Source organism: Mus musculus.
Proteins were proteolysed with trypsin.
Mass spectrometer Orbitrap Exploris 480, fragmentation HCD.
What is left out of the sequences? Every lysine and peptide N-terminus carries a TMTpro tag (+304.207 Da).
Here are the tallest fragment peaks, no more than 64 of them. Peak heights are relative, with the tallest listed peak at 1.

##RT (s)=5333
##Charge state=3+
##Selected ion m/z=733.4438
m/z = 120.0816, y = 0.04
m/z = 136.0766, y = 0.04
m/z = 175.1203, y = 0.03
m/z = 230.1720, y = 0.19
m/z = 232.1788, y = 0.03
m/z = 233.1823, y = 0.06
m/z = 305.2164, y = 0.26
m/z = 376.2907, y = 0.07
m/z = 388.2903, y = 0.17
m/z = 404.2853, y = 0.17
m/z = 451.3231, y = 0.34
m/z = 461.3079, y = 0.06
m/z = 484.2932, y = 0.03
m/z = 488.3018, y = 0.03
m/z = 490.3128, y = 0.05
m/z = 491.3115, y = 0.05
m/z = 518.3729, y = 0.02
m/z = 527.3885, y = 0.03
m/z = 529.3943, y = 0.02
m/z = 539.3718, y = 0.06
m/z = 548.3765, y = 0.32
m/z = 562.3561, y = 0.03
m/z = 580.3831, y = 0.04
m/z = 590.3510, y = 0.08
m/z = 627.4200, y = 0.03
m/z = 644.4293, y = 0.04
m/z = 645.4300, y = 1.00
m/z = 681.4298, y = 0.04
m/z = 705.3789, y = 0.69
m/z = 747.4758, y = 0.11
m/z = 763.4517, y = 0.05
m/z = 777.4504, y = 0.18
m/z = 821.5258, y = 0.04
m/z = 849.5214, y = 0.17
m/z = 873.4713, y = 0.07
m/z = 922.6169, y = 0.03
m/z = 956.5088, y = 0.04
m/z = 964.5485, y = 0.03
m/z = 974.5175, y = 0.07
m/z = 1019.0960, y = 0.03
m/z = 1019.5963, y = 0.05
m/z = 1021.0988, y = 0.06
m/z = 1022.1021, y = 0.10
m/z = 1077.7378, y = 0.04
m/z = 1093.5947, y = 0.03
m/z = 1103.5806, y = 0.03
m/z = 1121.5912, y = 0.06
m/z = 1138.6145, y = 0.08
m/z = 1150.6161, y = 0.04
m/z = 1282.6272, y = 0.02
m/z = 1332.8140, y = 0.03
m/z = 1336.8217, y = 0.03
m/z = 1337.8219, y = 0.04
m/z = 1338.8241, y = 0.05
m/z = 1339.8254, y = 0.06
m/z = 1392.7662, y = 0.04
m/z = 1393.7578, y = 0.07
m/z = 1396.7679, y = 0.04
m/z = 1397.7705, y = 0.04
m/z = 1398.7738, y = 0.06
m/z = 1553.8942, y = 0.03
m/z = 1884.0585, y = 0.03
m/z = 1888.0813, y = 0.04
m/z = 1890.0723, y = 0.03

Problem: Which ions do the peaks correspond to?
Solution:
120.08	immonium F
305.22	intact tag
376.29	a1
404.29	b1
451.32	y1
461.31	b2
539.37	y4++
548.38	y2
562.36	a3
580.38	internal FK
590.35	b3
627.42	y3-H2O
645.43	y3
681.43	internal TFK
705.38	b4
747.48	y8++
777.45	b9++
849.52	internal PATFK
873.47	b6
956.51	b7-H2O
974.52	b7
1077.74	y4
1093.59	a8
1103.58	b8-H2O
1121.59	b8
1553.89	b9

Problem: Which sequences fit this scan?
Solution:
- VGEDPATFKPPK (99%)

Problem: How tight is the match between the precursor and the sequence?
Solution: The error is +7.6 ppm, given a calculated m/z of 733.4382.

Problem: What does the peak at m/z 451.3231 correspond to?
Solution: The peak at m/z 451.3231 comes from y1, that is, the last residue (K), charge 1+.

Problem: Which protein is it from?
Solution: Putative monooxygenase p33MONOX (P33monox, Q9DBN4), residues 261 to 272; the same sequence is also encoded elsewhere (other genes: 1).